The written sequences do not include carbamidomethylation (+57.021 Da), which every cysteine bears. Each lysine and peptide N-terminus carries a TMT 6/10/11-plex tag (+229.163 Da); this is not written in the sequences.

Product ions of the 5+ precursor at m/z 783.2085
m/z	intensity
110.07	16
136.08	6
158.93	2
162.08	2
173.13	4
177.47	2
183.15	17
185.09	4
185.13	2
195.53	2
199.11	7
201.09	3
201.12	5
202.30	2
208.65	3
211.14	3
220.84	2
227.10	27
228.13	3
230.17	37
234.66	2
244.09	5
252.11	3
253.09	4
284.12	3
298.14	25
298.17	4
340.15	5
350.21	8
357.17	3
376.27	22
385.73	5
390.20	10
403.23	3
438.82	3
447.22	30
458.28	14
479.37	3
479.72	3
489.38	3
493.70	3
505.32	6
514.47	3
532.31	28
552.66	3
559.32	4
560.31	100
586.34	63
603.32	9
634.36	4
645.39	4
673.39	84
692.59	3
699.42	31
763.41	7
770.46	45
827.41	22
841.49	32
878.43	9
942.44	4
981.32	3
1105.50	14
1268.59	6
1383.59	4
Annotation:
376.27  y1 +K
505.32  y2 +E
634.36  y3 +E
763.41  y4 +E
878.43  y5 +D
390.20  b1 +C
447.22  b2 +G
560.31  b3 +L
673.39  b4 +L
532.31  a3
645.39  a4
173.13  int IS-CO
183.15  int LP-CO
185.09  int SP
185.13  int AL
199.11  int PE-CO
201.09  int EA
201.12  int IS
211.14  int LP
227.10  int PE
253.09  int HD
298.14  int PEA
298.17  int PIS
357.17  int GEVA
110.07  immonium H
136.08  immonium Y
230.17  intact tag
Peptide: CGLLPISPEALSLGEVAYHDYHGILVDEEEK [fairly confident, 90%]
PTMs: only the fixed ones
Chemical formula: C170[13C]8H277N39[15N]2O55S
Calculated mass: 3911.0069 Da
Error: -0.2 ppm
Share of listed intensity explained: 59%
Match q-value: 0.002
Organism: Homo sapiens
Observed mass: 3911.006 Da

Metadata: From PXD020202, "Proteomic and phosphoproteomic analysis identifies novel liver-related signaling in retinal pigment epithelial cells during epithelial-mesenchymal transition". Material from Homo sapiens was analysed. Sample conditions: strain: hiPSC-derived retinal pigment epithelium (from IMR-90 fibroblast iPSCs); material: cells. Cleavage enzyme: trypsin. Data acquired on Q Exactive. Fragments with a clear isotope pattern were recalculated as singly charged ions.